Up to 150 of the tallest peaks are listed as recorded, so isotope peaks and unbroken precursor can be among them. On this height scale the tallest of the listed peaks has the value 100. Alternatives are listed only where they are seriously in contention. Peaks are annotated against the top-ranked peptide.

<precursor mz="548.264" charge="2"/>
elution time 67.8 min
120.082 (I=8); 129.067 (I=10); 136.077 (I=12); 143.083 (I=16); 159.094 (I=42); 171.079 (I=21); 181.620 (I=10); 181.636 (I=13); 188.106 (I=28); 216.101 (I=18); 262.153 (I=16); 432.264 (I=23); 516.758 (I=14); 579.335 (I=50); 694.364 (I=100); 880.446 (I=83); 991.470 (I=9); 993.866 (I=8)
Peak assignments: 120.08 -> imm F; 159.09 -> imm W; 188.11 -> a2+; 216.10 -> b2+; 262.15 -> y2+; 432.26 -> y4+; 579.34 -> y5+; 694.36 -> y6+; 880.45 -> y7+
Ranked matches:
1) NTWDFAVSR, probability 0.99
Mods: none
Bond coverage: 5 of 8
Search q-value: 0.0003
Order not shown by the fragments: N1-T2, A6-V7, S8-R9

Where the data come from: Organism of origin: Arabidopsis thaliana. Experimental condition: genotype: DCS1 overexpression (YFP tag); treatment: immunoprecipitation bait DCS1 (YFP tag). Digest: trypsin. The fragmentation method was HCD, and the measurements were made on Orbitrap Fusion.